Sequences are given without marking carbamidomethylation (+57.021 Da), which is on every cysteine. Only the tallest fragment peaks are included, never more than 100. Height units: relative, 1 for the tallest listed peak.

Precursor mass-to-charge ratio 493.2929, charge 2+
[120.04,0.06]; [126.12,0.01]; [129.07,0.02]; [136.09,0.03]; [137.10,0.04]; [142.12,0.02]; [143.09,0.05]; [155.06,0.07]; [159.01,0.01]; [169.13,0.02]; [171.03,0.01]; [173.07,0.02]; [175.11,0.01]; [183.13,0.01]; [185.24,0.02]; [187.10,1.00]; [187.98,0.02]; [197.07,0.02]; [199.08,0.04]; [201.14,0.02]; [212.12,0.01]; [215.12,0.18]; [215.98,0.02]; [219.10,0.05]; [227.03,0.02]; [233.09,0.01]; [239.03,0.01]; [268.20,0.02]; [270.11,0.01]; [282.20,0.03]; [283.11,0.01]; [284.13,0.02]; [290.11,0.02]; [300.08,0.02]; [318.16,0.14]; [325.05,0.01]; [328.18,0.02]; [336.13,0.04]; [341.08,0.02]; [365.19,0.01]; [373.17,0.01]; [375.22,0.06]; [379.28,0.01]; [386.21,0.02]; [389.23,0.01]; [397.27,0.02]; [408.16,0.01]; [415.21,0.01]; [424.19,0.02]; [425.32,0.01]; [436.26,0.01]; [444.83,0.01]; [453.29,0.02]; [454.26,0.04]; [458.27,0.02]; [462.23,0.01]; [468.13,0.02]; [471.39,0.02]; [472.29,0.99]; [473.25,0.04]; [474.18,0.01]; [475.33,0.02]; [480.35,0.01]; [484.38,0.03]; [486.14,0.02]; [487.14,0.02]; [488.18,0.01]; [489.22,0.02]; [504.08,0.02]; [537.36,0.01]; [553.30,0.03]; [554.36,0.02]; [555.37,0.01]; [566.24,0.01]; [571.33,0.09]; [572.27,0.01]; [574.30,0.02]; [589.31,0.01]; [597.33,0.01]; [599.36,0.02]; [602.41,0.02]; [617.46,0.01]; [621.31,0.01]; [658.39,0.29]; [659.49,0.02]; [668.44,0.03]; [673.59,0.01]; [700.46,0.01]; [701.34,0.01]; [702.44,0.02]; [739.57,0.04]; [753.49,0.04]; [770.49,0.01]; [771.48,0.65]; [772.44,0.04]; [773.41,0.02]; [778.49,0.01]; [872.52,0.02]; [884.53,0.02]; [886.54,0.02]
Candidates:
- TLLSVPGYK[+8.0142] - 99%
Modifications: a heavy SILAC label on K9 | Calculated monoisotopic mass: 984.5735 Da | Precursor error: -2.3 ppm | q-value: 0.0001 | From protein: Valine--tRNA ligase (VARS1, P26640) | Protein positions: 499-507 | Taxon: Homo sapiens | Neutral mass: 984.571 Da | Stretches of unproven order: T1-L2
Interpreted peaks:
mz,ion
136.09,Imm-Y
137.10,y1-H2O
155.06,y1
187.10,a2
215.12,b2
318.16,y2
375.22,y3
454.26,y4-H2O
472.29,y4
473.25,y4 M+1
484.38,precursor-H2O 2+
553.30,y5-H2O
571.33,y5
572.27,y5 M+1
658.39,y6
659.49,y6 M+1
668.44,b7
753.49,y7-H2O
771.48,y7
772.44,y7 M+1

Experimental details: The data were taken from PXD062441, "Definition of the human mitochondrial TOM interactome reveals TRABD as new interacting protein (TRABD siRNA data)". This one is from Homo sapiens. Recorded for this sample: strain: HEK293 Flp-In T-REx; material: whole cell lysate; medium: SILAC DMEM high glucose with 10% dialyzed FBS; time: 72 h after siRNA transfection; silac mix: TRABD siRNA versus non-targeting siRNA. The peptides come from proteins digested with trypsin. Spectra from Orbitrap Ascend, fragmentation method HCD. The fragment scans are low resolution (about ±0.5 m/z).